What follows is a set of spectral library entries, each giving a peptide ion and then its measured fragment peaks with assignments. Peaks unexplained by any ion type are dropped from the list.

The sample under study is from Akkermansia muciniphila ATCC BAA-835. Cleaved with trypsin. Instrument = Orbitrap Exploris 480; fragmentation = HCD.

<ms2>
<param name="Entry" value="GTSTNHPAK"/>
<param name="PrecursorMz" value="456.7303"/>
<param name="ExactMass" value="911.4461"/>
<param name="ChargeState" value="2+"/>
<masses>110.071 129.102 130.086 131.081 141.065 147.113 159.076 218.149 228.098 315.203 353.155 368.687 377.696 428.217 434.249 440.186 447.728 452.259 566.311 598.254 667.354 736.367 754.384</masses>
<heights>7 49 16 40 8 41 32 13 17 52 10 10 31 14 6 22 15 11 17 10 33 6 100</heights>
<label>"imm(H)" "y1-H2O" "y1-NH3" "a2" "b2-H2O" "y1" "b2" "y2" "b3-H2O" "y3" "TNH internal" "y7-H2O²⁺" "y7²⁺" "y8²⁺" "y4-H2O" "STNH internal" "p-H2O²⁺" "y4" "y5" "b6" "y6" "y7-H2O" "y7"</label>
</ms2>
Reliability: confident